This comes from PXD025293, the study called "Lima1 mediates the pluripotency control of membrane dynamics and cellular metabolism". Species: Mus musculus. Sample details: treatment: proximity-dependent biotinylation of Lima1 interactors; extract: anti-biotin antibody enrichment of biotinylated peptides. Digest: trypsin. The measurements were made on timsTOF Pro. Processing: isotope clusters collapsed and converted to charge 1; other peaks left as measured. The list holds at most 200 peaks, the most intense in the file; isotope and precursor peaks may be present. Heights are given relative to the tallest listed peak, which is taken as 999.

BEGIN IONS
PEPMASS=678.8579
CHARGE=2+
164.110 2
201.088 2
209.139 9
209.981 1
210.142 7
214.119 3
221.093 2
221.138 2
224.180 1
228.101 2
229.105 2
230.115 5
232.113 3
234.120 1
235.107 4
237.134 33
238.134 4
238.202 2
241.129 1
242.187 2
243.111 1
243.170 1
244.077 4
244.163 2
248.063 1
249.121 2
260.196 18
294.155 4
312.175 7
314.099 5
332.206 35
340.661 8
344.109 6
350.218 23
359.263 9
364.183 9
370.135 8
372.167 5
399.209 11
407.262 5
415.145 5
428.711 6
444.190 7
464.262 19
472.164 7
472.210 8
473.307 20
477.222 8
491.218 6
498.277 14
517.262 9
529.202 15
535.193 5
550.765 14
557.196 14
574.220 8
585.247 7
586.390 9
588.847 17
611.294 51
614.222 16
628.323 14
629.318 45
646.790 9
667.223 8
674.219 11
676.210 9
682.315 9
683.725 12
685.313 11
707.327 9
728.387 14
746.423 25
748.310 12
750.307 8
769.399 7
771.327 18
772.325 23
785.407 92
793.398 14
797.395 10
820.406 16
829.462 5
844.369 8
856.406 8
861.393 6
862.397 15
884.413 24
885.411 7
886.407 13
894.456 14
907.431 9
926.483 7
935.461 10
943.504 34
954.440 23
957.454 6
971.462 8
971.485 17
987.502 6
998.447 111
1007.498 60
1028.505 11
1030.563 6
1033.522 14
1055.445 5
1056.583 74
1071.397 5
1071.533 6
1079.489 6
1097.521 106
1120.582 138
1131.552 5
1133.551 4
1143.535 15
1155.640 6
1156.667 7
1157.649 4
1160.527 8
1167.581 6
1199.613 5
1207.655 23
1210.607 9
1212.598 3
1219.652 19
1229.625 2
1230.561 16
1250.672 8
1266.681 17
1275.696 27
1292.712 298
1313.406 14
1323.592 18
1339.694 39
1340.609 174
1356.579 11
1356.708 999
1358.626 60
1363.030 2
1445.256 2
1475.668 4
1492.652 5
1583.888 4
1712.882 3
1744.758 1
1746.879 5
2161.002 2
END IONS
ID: HVINM(+15.99)C(+57.02)LNVIK - 0.99
Modifications: oxidation on M5 and carbamidomethylation on C6; Chemical formula: C58H101N17O16S2; Monoisotopic mass: 1355.7054 Da; Precursor error: -3.0 ppm; Matched intensity: 55%; Protein: COP9 signalosome complex subunit 1 (Gps1, Q99LD4); Location: 177-187; Protein's organism: Mus musculus; Measured neutral mass: 1355.701 Da
Fragment matches: y2 at 260.20 | y3 at 359.26 | y4 at 473.31 | y5 at 586.39 | y6 at 746.42 | y8 at 1007.50 | y9 at 1120.58 | y10 at 1219.65 | b2 at 237.13 | b3 at 350.22 | b4 at 464.26 | b5 at 611.29 | b6 at 771.33 | b7 at 884.41 | b8 at 998.45 | b9 at 1097.52 | b10 at 1210.61 | y2-H2O at 242.19 | y2-NH3 at 243.17 | y7-CH4SO at 829.46 | y8-CH4SO at 943.50 | y9-CH4SO at 1056.58 | b3-H2O at 332.21 | b6-CH4SO at 707.33 | b7-CH4SO at 820.41 | b8-NH3 2+ at 491.22 | b9-CH4SO at 1033.52 | a2 at 209.14 | prec at 1356.71 | b2 iso1 at 238.13 | b7 iso1 at 885.41